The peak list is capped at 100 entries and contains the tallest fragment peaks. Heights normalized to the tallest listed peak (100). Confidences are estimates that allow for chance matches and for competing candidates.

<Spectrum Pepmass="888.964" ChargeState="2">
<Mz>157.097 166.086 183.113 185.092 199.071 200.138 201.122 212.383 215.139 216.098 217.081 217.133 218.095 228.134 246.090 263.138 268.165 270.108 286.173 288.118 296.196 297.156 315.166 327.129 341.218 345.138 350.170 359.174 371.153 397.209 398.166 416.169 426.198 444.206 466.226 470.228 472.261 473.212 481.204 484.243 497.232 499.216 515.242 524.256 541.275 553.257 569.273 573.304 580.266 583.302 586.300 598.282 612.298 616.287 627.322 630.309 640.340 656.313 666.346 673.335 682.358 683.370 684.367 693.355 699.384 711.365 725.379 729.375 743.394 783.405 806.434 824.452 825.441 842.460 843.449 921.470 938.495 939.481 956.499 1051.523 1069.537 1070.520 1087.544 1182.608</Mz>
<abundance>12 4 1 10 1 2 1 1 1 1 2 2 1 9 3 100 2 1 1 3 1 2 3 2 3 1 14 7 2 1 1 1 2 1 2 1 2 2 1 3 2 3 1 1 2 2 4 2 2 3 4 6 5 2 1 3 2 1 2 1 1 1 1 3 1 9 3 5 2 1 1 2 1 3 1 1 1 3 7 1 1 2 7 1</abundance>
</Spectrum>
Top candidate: VGASEATLLNMLNISPF
Match confidence: 0.99
Modifications: none | Calculated monoisotopic mass: 1775.9128 Da | Explained intensity: 76% | Bonds covered: 13 of 16 | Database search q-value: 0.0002 | Cleavage: one end was not made by the enzyme
Peak assignments: {"b2": 157.097, "y1": 166.086, "IS-H2O internal": 183.113, "SP internal": 185.092, "SE-H2O internal": 199.071, "a3": 200.138, "IS internal": 201.122, "TL internal": 215.139, "GAS internal": 216.098, "SE internal": 217.081, "NM-CO internal": 218.095, "b3": 228.134, "NM internal": 246.090, "y2": 263.138, "ATL-H2O internal": 268.165, "ASE-H2O internal": 270.108, "ATL internal": 286.173, "ASE internal": 288.118, "b4-H2O": 297.156, "b4": 315.166, "LLN internal": 341.218, "GASE internal": 345.138, "y3": 350.170, "LNM internal": 359.174, "b5-H2O": 426.198, "b5": 444.206, "LLNM internal": 472.261, "b6-H2O": 497.232, "b6": 515.242, "b7-H2O": 598.282, "b7": 616.287, "b8-H2O": 711.365, "b8": 729.375, "b9-H2O": 824.452, "b9": 842.460, "b10-H2O": 938.495, "b10-NH3": 939.481, "b10": 956.499, "b11-H2O": 1069.537, "b11-NH3": 1070.520, "b11": 1087.544, "b12-H2O": 1182.608}

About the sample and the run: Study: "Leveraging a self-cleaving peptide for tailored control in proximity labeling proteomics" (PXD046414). The sample is from Homo sapiens. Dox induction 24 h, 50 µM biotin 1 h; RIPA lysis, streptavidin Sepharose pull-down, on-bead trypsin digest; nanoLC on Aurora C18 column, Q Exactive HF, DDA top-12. Conditions of this sample: material: cells; extract: streptavidin pull-down of biotinylated proteins. Digestion was done with trypsin. Mass spectrometer: Q Exactive HF. The peak lists were processed by MaxQuant, which moves fragments of known charge to their 1+ m/z.